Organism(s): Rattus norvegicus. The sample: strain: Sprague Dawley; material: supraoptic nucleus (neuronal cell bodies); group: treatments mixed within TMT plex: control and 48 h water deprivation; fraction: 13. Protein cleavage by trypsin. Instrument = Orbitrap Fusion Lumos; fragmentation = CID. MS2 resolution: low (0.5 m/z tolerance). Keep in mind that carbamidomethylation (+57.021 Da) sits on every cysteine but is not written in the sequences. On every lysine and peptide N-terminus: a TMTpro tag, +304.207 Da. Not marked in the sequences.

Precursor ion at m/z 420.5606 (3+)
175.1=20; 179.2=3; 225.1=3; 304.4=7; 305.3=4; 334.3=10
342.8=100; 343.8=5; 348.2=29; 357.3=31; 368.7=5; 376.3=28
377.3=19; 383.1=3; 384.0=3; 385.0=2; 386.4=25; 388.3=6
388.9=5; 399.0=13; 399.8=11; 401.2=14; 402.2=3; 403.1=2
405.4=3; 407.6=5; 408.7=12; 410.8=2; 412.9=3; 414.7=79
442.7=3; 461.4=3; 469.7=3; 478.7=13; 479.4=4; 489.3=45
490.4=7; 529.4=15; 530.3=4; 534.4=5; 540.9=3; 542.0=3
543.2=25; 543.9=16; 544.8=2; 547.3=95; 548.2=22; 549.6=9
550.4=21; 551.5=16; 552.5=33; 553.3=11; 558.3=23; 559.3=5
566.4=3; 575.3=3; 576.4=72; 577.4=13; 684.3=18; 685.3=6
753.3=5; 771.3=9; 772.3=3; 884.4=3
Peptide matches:
  ALSHENER	confident
Modified residues: only the fixed ones
Mass error: +0.7 ppm
Backbone bonds with an ion: 6 of 7
Neutral mass: 1258.660 Da
Residues whose order the peaks leave open: E5-N6
Fragment annotation: {"175.1": "y(1) +R", "547.3": "y(4) +ENE", "684.3": "y(5) +H", "342.8": "y(5) 2+", "771.3": "y(6) +S", "386.4": "y(6) 2+", "884.4": "y(7) +L", "442.7": "y(7) 2+", "376.3": "b(1) +A", "489.3": "b(2) +L", "576.4": "b(3) +S", "357.3": "b(4) 2+ +H", "478.7": "b(6) 2+ +EN", "543.2": "b(7) 2+ +E", "401.2": "y(3)-NH3", "753.3": "y(6)-H2O", "558.3": "b(3)-H2O", "461.4": "a(2)", "348.2": "a(1) or b(4)-H2O 2+", "414.7": "parent-H2O 3+", "402.2": "y(3)-NH3 M+1", "490.4": "b(2) M+1", "548.2": "y(4) M+1", "559.3": "b(3)-H2O M+1", "577.4": "b(3) M+1", "685.3": "y(5) M+1", "772.3": "y(6) M+1"}